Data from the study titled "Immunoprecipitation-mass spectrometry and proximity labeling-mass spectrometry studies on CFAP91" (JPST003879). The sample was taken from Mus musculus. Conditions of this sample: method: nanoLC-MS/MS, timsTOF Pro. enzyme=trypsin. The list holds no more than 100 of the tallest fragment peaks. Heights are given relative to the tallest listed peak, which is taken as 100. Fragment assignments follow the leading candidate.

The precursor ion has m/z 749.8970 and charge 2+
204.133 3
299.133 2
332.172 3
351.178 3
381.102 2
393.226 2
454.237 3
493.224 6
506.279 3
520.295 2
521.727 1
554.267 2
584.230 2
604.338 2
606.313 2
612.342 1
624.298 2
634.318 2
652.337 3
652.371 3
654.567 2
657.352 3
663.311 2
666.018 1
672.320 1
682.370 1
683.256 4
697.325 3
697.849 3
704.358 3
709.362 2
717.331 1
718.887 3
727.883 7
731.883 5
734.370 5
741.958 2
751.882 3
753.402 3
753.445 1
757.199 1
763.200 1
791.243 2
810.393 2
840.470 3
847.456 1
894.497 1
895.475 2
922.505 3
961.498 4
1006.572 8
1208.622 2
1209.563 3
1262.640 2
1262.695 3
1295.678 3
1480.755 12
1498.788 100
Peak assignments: none
Ranking: unassigned
Neutral mass: 1497.779 Da